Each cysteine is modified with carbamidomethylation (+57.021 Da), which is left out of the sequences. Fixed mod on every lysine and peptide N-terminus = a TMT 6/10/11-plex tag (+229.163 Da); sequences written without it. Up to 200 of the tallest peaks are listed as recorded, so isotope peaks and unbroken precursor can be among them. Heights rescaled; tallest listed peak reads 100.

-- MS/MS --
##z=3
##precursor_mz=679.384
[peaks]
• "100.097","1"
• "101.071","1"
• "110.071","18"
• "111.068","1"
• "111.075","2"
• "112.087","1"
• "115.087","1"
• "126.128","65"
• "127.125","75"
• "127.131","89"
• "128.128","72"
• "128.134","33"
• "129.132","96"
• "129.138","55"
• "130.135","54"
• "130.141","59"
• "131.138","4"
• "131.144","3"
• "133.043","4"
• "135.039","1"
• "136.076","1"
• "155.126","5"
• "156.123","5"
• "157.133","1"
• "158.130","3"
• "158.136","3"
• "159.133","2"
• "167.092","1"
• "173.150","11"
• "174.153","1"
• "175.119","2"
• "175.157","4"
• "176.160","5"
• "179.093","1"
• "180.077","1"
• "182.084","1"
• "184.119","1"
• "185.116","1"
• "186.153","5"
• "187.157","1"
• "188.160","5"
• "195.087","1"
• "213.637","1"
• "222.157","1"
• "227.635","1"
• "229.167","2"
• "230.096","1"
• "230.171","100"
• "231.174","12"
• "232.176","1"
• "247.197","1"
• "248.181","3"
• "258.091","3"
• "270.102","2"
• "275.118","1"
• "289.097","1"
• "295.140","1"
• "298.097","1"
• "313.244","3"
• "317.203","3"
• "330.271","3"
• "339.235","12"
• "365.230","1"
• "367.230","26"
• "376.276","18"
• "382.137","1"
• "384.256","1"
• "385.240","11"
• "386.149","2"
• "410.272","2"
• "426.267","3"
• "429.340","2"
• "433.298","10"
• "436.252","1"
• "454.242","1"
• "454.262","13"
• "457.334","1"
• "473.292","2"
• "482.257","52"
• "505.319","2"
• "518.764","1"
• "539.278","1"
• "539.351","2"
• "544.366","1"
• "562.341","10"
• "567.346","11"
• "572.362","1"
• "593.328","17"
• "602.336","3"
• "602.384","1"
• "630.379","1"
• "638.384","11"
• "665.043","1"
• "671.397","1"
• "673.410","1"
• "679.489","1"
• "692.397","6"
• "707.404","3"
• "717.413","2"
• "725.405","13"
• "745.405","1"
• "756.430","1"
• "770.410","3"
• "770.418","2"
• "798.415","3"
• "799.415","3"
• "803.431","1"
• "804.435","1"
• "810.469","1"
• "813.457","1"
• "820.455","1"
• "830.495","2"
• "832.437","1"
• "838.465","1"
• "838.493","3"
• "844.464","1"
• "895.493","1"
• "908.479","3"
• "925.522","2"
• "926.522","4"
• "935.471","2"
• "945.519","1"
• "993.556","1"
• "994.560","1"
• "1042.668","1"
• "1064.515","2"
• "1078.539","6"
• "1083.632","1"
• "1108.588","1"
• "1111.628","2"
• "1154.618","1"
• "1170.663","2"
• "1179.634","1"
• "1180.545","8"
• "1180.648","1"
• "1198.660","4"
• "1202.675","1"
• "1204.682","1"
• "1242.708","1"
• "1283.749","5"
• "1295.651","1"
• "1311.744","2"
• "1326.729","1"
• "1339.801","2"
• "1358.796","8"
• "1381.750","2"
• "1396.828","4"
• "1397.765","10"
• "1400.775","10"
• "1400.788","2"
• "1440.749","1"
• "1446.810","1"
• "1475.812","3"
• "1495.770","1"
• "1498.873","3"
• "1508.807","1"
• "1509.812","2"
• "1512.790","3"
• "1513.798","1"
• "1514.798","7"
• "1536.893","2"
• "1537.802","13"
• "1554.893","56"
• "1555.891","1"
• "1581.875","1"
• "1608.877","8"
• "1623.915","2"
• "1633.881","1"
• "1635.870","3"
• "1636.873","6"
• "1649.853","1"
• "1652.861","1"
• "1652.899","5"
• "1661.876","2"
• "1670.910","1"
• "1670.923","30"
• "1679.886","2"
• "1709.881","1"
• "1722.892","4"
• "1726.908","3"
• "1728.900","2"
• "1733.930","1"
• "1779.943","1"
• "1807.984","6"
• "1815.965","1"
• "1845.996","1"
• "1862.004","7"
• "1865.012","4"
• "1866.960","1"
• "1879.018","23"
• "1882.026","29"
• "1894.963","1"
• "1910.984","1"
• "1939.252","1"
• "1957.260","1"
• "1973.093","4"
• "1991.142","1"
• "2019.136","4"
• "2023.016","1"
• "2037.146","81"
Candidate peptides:
1. HN[Deamidated]GTGGKSIYGEK (0.99)
Elemental formula: C81[13C]12H149N20[15N]3O27; Monoisotopic mass: 2035.1307 Da; Bond coverage: 11 of 12; Species: Homo sapiens; Order taken from the database: G6-K7
Fragment annotation:
mz,ion
110.071,immonium H
111.075,immonium H isotope
126.128,reporter
127.125,reporter
127.131,reporter
128.128,reporter
128.134,reporter
129.132,reporter
129.138,reporter
130.135,reporter
130.141,reporter
131.138,reporter
131.144,reporter
136.076,immonium Y
184.119,b1²⁺
230.171,cleaved tag
231.174,cleaved tag isotope
232.176,cleaved tag 2nd isotope
339.235,a1
367.230,b1
376.276,y1
454.262,a2
482.257,b2
505.319,y2
539.278,b3
562.341,y3
725.405,y4
838.493,y5
925.522,y6
1083.632,a7
1111.628,b7
1170.663,a8
1180.648,b8-H2O
1198.660,b8
1283.749,a9
1311.744,b9
1339.801,y8
1396.828,y9
1514.798,b11-NH3
1536.893,y11-H2O
1554.893,y11
1555.891,y11 isotope
1652.899,y12-NH3

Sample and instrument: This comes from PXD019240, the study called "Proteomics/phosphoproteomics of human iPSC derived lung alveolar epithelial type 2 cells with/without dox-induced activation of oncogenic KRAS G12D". The sample was prepared from Homo sapiens. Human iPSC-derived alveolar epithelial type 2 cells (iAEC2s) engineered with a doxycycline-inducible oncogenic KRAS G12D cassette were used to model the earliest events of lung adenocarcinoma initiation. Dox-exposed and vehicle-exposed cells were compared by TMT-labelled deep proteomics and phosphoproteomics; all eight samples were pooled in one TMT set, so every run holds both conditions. Sample details: strain: iPSC line with NKX2-1 GFP and SFTPC tdTomato reporters; material: iPSC-derived alveolar epithelial type 2 cells; genotype: doxycycline-inducible KRAS G12D in AAVS1; extract: whole proteome; tmt mix: doxycycline vs vehicle. The peptides come from proteins digested with trypsin. Which instrument? Q Exactive HF-X. Charge deconvolution was applied to those fragments whose charge was readable.